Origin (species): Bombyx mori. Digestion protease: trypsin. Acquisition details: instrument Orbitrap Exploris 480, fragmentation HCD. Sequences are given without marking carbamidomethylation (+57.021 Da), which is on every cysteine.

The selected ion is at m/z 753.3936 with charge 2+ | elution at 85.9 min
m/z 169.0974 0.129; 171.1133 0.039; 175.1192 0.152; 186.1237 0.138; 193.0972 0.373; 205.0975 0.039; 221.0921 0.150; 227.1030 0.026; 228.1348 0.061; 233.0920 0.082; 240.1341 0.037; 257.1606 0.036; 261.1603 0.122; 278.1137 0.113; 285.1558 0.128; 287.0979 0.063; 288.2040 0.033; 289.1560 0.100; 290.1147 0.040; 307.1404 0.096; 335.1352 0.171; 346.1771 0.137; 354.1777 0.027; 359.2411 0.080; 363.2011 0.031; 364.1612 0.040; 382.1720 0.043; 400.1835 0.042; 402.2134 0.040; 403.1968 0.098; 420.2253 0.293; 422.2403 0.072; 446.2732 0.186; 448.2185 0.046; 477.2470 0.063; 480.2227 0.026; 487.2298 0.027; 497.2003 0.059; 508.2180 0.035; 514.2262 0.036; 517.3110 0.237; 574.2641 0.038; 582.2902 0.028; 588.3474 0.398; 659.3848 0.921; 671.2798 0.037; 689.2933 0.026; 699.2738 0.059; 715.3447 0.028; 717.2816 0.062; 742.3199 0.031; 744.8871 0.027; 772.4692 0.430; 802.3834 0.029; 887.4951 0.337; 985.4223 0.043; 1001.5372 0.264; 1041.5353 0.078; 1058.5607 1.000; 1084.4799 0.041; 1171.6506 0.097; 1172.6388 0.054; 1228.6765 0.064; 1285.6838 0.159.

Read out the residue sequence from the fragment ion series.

The precursor has m/z 753.3936 and charge 2+, which gives a neutral mass of 1504.773 Da.

y series, read from the C-terminus, starting from water plus a proton (19.018):
y1 175.1192: +156.1014 = R
y2 288.2040: +113.0848 = L/I
y3 359.2411: +71.0371 = A
y4 446.2732: +87.0321 = S
y5 517.3110: +71.0378 = A
y6 588.3474: +71.0364 = A
y7 659.3848: +71.0374 = A
y8 772.4692: +113.0844 = L/I
y9 887.4951: +115.0259 = D
y10 1001.5372: +114.0421 = N
y11 1058.5607: +57.0235 = G
y12 1171.6506: +113.0899 = L/I
y13 1228.6765: +57.0259 = G
y14 1285.6838: +57.0073 = G
End of the y ladder to MH+: 220.10 = a gap that fits G + Y (order open)

We read the b series from the N-terminus, starting from a proton (1.007):
b2 221.0921: +220.0848 = a gap that fits G + Y (order open)
b3 278.1137: +57.0216 = G
b4 335.1352: +57.0215 = G
b5 448.2185: +113.0833 = L/I

Combined: [220.0848]GGLGNDLAAASALR. These steps give only the mass of each gap. L stands for leucine or isoleucine, which have the same mass.

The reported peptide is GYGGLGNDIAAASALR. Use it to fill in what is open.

GY accounts for the 220.0848 gap (calc. 220.085).
Total: 1504.763 Da calculated, 1504.773 Da from the precursor.

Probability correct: 0.90
Fragment ions: {"y11": 1058.5607, "y7": 659.3848, "y8": 772.4692, "y6": 588.3474, "a2": 193.0972, "y9": 887.4951, "a5": 420.2253, "y10": 1001.5372, "y5": 517.3110, "y4": 446.2732, "b4": 335.1352, "y14": 1285.6838, "y1": 175.1192, "b2": 221.0921, "internal-LGN": 285.1558, "b3": 278.1137, "y12": 1171.6506, "a4": 307.1404, "y3": 359.2411, "y11-17": 1041.5353, "y13": 1228.6765, "internal-GND": 287.0979, "b8-17": 717.2816, "internal-GGL": 228.1348, "b5": 448.2185, "internal-LGND": 400.1835, "internal-GL": 171.1133, "y2": 288.2040, "b6-18": 487.2298}